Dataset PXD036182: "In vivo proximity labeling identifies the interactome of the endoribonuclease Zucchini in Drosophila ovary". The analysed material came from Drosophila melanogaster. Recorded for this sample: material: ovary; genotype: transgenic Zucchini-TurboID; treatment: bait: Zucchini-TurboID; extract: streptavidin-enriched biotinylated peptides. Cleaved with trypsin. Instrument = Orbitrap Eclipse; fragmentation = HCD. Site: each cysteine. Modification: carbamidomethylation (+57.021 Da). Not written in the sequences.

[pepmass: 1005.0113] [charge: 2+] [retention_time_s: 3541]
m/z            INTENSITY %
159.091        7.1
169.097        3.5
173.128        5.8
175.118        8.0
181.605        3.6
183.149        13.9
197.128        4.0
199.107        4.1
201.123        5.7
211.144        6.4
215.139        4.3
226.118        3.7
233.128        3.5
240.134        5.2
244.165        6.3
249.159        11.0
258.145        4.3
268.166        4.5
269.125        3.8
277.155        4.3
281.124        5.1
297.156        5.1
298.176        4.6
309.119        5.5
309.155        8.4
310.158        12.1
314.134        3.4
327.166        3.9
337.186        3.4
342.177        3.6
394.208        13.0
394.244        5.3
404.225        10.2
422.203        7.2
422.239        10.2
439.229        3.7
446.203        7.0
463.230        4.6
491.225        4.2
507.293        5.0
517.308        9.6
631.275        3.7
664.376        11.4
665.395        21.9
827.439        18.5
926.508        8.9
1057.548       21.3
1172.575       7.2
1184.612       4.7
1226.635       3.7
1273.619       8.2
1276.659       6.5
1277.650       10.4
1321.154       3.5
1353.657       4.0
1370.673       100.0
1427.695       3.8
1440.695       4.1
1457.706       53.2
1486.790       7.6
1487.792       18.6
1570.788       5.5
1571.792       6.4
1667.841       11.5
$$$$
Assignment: IGNGPISPTDMVYFIQTR [near certain]
Monoisotopic mass: 2008.0088 Da
Intensity explained: 59%
Bonds covered: 13 of 17
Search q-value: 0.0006
Cleavage: one end was not made by the enzyme
Residues whose order the peaks leave open: I1-G4, Q16-T17
Annotated peaks: {"175.118": "y(1) +R", "404.225": "y(3) +QT", "517.308": "y(4) +I", "664.376": "y(5) +F", "827.439": "y(6) +Y", "926.508": "y(7) +V", "1057.548": "y(8) +M", "1172.575": "y(9) +D", "1273.619": "y(10) +T", "1370.673": "y(11) +P", "1457.706": "y(12) +S", "1570.788": "y(13) +I", "1667.841": "y(14) +P", "342.177": "b(4)", "439.229": "b(5) +P", "1353.657": "y(11)-NH3", "422.203": "b(5)-NH3", "173.128": "int IS-CO", "183.149": "int PI-CO", "199.107": "int PT", "201.123": "int IS", "211.144": "int PI", "268.166": "int GPI", "269.125": "int NGP", "298.176": "int PIS", "314.134": "int PTD", "1571.792": "y(13) isotope"}